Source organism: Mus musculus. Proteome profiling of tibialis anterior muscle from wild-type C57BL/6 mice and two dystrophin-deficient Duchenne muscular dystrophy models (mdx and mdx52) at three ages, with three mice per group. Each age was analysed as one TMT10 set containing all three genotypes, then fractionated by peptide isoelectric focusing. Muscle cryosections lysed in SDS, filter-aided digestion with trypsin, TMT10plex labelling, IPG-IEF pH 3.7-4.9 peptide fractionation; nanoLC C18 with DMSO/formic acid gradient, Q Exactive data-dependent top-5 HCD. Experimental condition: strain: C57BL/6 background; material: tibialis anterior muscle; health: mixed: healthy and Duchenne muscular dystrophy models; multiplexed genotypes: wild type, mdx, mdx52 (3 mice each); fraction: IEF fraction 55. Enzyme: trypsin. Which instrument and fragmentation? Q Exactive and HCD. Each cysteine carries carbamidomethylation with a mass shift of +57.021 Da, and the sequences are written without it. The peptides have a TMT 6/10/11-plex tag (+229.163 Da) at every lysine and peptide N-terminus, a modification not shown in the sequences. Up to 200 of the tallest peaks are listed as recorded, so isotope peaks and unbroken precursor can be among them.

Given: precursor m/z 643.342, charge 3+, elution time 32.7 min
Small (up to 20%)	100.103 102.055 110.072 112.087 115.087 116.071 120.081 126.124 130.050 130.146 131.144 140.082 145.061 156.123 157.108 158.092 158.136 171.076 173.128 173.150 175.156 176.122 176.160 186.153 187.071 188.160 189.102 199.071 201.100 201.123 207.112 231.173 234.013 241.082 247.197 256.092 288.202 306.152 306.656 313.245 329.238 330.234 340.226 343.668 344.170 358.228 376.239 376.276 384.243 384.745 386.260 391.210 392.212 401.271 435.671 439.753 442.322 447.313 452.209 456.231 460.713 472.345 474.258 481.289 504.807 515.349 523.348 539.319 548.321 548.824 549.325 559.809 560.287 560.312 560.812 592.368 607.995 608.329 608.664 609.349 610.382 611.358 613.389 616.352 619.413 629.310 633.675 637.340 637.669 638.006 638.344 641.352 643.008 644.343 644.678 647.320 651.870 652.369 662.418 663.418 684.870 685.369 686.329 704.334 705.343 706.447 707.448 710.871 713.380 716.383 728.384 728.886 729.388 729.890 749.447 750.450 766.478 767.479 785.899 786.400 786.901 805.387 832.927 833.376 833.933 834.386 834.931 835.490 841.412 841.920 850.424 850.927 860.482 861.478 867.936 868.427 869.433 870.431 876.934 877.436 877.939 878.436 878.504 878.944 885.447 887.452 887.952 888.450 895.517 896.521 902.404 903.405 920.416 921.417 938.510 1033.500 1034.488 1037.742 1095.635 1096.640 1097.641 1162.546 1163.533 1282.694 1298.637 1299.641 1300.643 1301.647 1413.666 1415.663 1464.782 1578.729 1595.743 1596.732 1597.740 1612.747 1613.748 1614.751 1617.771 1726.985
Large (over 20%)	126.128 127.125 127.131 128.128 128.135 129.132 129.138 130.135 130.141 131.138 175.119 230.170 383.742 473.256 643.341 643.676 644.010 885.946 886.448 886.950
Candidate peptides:
1. QDSSGQ[+0.9840]SLESFKR | very high
Theoretical neutral mass: 1927.0053 Da | Share of listed intensity explained: 73% | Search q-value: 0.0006 | Protein: Myosin-binding protein C, fast-type (Mybpc2, Q5XKE0) | Protein's organism: Mus musculus | Precursor neutral mass: 1927.004 Da | Residues the ladder does not order: F11-K12
Fragment matches: 102.055 = imm. E | 112.087 = imm. R-NH3 | 120.081 = imm. F | 126.124 = tag reporter | 126.128 = tag reporter | 127.125 = tag reporter | 127.131 = tag reporter | 128.128 = tag reporter | 128.135 = tag reporter | 129.132 = tag reporter | 129.138 = tag reporter | 130.135 = tag reporter | 130.141 = tag reporter | 130.146 = tag reporter | 131.138 = tag reporter | 131.144 = tag reporter | 145.061 = int(SG) | 157.108 = y1-H2O | 158.092 = y1-NH3 | 173.128 = int(SL-CO) | 175.119 = y1 | 176.122 = y1 13C | 187.071 = int(GQ[+0.9840]) | 201.123 = int(SL) | 230.170 = cleaved tag | 231.173 = cleaved tag 13C | 330.234 = a1 | 340.226 = y3++ | 358.228 = b1 | 383.742 = y4++ | 384.243 = y4++ 13C | 384.745 = y4++ 13C2 | 439.753 = y5-NH3++ | 456.231 = b2-NH3 | 473.256 = b2 | 474.258 = b2 13C | 504.807 = y6++ | 515.349 = y2-NH3 | 539.319 = y7-H2O++ | 548.321 = y7++ | 548.824 = y7++ 13C | 549.325 = y7++ 13C2 | 560.287 = b3 | 592.368 = int(SFK) | 629.310 = b4-H2O | 637.340 = precursor-H2O+++ | 637.669 = precursor-NH3+++ | 638.006 = precursor-NH3+++ 13C | 638.344 = precursor-NH3+++ 13C2 | 641.352 = y9++ | 643.341 = precursor+++ | 643.676 = precursor+++ 13C | 644.010 = precursor+++ 13C2 | 644.343 = precursor+++ 13C3 | 647.320 = b4 | 662.418 = y3-NH3 | 663.418 = y3-NH3 13C | 684.870 = y10++ | 685.369 = y10++ 13C | 686.329 = b5-H2O | 704.334 = b5 | 705.343 = b5 13C | 728.384 = y11++ | 728.886 = y11++ 13C | 729.388 = y11++ 13C2 | 729.890 = y11++ 13C3 | 749.447 = y4-NH3 | 750.450 = y4-NH3 13C | 766.478 = y4 | 767.479 = y4 13C | 785.899 = y12++ | 786.400 = y12++ 13C | 786.901 = y12++ 13C2 | 805.387 = a6 | 833.376 = b6 | 834.386 = b6 13C | 895.517 = y5 | 896.521 = y5 13C | 902.404 = b7-H2O | 903.405 = b7-H2O 13C | 920.416 = b7 | 921.417 = b7 13C | 1033.500 = b8 | 1095.635 = y7 | 1096.640 = y7 13C | 1097.641 = y7 13C2 | 1162.546 = b9